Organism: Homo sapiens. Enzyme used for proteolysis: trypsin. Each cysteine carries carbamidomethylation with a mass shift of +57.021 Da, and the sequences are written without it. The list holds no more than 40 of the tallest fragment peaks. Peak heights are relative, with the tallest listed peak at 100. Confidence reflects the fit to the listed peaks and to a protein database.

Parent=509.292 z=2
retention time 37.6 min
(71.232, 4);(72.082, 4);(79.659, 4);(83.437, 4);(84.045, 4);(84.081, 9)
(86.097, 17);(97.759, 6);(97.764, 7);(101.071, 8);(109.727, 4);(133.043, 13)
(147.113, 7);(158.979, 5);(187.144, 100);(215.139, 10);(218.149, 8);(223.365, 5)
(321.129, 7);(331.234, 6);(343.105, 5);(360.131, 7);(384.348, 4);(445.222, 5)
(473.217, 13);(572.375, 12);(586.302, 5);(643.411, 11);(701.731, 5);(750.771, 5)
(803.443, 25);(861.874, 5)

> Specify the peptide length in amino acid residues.
10 residues in total.

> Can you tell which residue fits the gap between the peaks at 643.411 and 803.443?
Taking the difference yields 160.032, in agreement with cysteine (C) with carbamidomethylation, residue mass 160.031.

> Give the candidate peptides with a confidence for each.
TICAGALIAK
Assignment confidence: 99%

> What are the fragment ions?
84.081 = K-NH3 immonium, 86.097 = L/I immonium, 133.043 = C(cam) immonium, 147.113 = y1+, 187.144 = a2+, 215.139 = b2+, 218.149 = y2+, 331.234 = y3+, 360.131 = internal-CAGA, 572.375 = y6+, 643.411 = y7+, 803.443 = y8+

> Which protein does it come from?
Granzyme A (GZMA, P12544), residues 52 to 61.

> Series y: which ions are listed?
y1, y2, y3, y6, y7 and y8.

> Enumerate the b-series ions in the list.
b2.

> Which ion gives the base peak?
m/z 187.144 is due to a2+, that is, the first 2 residues (TI), charge 1+, minus CO.